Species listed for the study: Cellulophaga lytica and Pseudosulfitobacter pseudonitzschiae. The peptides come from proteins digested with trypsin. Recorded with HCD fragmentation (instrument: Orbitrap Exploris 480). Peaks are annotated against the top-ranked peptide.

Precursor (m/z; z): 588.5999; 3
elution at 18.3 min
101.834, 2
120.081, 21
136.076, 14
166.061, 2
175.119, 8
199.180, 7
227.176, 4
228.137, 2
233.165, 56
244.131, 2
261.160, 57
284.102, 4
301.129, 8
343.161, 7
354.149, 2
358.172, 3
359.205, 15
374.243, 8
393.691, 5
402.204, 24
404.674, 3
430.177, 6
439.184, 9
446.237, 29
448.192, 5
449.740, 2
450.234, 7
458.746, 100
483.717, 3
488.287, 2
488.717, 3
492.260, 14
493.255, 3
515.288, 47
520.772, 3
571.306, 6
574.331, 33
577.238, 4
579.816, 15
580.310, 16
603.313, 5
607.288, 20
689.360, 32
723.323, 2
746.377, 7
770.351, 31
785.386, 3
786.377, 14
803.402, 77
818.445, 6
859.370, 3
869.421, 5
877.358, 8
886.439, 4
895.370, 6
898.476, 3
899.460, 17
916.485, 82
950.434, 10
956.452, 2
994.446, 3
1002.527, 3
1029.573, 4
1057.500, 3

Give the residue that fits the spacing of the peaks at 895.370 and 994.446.
The spacing comes out at 99.076. That corresponds to valine (V), residue mass 99.068.

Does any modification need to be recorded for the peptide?
The answer is no.

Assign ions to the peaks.
- 175.12: y1
- 492.26: y4
- 607.29: y5
- 770.35: y6
- 869.42: y7
- 956.45: y8
- 1057.50: y9
- 301.13: b2
- 354.15: b6 2+
- 404.67: b7 2+
- 895.37: b8
- 448.19: b8 2+
- 994.45: b9
- 723.32: y13-H2O 2+
- 877.36: b8-H2O
- 439.18: b8-H2O 2+
- 488.72: b9-H2O 2+
- 136.08: imm Y

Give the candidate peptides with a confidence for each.
YHPHGDTSVYDSMVR
Confidence: secure
Apparently also in the isolation window: FLLNDKSPSR, charge 2, m/z 588.82; its peaks: b2 261.16, y3 359.21, b3 374.24, y4 446.24, b4 488.29, y5 574.33, b5 603.31, y6 689.36, y7 803.40, b7 818.45, y8 916.49, b9 1002.53, y9 1029.57